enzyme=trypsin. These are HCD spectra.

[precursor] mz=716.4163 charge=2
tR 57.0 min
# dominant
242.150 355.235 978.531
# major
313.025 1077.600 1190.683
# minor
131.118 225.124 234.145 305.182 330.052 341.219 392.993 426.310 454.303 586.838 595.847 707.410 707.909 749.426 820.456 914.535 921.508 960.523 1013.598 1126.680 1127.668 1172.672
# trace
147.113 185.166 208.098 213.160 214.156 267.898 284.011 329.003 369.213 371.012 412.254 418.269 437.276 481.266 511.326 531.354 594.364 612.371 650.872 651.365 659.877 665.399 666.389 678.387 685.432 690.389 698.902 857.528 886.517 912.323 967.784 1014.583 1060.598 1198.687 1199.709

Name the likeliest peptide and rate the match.
LQLVGTAAM(ox)LLASK
Chance of being right: 99%

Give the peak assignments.
y1 (147.113), internal-LV-28 (185.166), internal-LV (213.160), a2 (214.156), b2-17 (225.124), y2 (234.145), b2 (242.150), y3 (305.182), internal-QLV (341.219), b3 (355.235), y4 (418.269), a4 (426.310), b4-17 (437.276), b4 (454.303), b5 (511.326), y5 (531.354), y12-18^2 (586.838), b6-18 (594.364), y12^2 (595.847), b6 (612.371), y13-18^2 (650.872), y13-17^2 (651.365), y13^2 (659.877), b7-18 (665.399), b7-17 (666.389), y6 (678.387), prec-18^2 (707.410), prec-17^2 (707.909), y7 (749.426), y8 (820.456), y10-64 (914.535), y9 (921.508), y10-18 (960.523), y10 (978.531), y11-64 (1013.598), y11 (1077.600), y12-64 (1126.680), y12-18 (1172.672), y12 (1190.683), b12 (1198.687)

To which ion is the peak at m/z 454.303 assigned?
At m/z 454.303 the ion is b4, which denotes the first 4 residues (LQLV), charge 1+.

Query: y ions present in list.
y1, y2, y3, y4, y5, y6, y7, y8, y9, y10, y11, y12 and y13.

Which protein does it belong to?
Cyclin-A1 (CCNA1, P78396), residues 286 to 299 (other genes whose proteins hold it: 1).